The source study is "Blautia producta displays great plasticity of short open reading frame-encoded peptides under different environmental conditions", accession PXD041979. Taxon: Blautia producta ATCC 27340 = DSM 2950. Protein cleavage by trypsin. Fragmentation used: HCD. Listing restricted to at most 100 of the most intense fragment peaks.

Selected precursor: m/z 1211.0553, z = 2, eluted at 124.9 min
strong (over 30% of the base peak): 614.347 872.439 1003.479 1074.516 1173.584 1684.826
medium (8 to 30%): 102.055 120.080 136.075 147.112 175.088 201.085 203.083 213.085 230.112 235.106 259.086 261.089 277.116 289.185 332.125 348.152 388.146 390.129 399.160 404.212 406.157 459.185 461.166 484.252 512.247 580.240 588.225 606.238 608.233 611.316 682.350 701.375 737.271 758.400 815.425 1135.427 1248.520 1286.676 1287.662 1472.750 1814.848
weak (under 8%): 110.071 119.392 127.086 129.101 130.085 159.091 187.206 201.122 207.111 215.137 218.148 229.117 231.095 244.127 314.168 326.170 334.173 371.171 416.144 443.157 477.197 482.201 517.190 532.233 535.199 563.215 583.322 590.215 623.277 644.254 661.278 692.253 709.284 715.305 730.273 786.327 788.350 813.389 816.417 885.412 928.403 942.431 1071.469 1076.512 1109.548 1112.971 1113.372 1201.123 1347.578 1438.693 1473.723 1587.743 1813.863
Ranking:
* AMEEFEPDWIVAMGGGSPIDAAK: high
PTMs: none
Chemical formula: C107H161N25O35S2
Bond coverage: 19 of 22
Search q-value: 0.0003
Precursor neutral mass: 2420.096 Da
Marked peaks:
- 872.439: y10
- 1684.826: y17
- 1074.516: y12
- 1173.584: y13
- 1003.479: y11
- 614.347: y6
- 461.166: b4
- 1286.676: y14
- 815.425: y9
- 512.247: internal PDWI
- 406.157: internal EEF
- 399.160: internal PDW
- 608.233: b5
- 203.083: b2
- 737.271: b6
- 120.080: imm. F
- 277.116: internal EF
- 404.212: y4
- 175.088: a2
- 1472.750: y15
- 332.125: b3
- 611.316: internal PDWIV
- 388.146: internal EEF-H2O
- 758.400: y8
- 390.129: internal MEE
- 213.085: internal PD
- 682.350: internal PDWIVA
- 261.089: internal ME
- 1135.427: b9
- 1248.520: b10
- 580.240: a5
- 701.375: y7
- 147.112: y1
- 289.185: y3
- 102.055: imm. E
- 535.199: internal EEFE
- 218.148: y2
- 201.122: y2-NH3
- 130.085: y1-NH3
- 229.117: internal ID
- 1347.578: b11
- 129.101: y1-H2O
- 326.170: internal PID
- 1813.863: y18
- 709.284: a6
- 159.091: imm. W
- 443.157: b4-H2O